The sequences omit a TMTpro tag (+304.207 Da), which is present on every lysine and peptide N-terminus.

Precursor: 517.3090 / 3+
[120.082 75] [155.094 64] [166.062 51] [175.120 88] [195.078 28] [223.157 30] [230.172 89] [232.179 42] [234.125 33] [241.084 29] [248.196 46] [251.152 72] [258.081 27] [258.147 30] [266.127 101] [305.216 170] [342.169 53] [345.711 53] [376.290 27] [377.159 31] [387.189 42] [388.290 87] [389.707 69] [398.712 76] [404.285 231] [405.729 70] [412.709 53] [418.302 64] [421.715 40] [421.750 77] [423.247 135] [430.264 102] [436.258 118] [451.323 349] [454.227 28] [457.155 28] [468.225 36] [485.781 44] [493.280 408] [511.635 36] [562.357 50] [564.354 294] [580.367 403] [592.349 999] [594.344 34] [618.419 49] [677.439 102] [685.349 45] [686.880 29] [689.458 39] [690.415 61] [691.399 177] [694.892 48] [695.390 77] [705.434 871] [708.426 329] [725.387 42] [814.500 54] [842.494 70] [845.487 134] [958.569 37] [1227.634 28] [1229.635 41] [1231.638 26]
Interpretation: MGVLHQEK (very high, 99%)
Chemical formula: C56[13C]14H118N14[15N]4O18S | Calculated monoisotopic mass: 1548.8943 Da | Mass error: +7.0 ppm | Explained intensity: 71% | Source protein: Forkhead box protein O1 (Foxo1, Q9R1E0) | Position in protein: 587-594 | Taxon: Mus musculus | Precursor neutral mass: 1548.905 Da
Identified fragments: 592.349 [b3], 705.434 [b4], 493.280 [b2], 580.367 [y2], 451.323 [y1], 708.426 [y3], 564.354 [a3], 691.399 [y3-NH3], 305.216 [intact tag], 423.247 [y4++], 845.487 [y4], 436.258 [b1], 677.439 [a4], 266.127 [internal HQ], 421.750 [b5++], 251.152 [internal LH], 842.494 [b5], 690.415 [y3-H2O], 814.500 [a5], 345.711 [y3-H2O++], 562.357 [y2-H2O], 485.781 [b6++], 958.569 [y5], 511.635 [precursor-NH3+++], 223.157 [internal LH-CO]

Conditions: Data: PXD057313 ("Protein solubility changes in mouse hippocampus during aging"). Biological source: Mus musculus. Enzyme used for proteolysis: trypsin. Mass spectrometer Orbitrap Exploris 480, fragmentation HCD.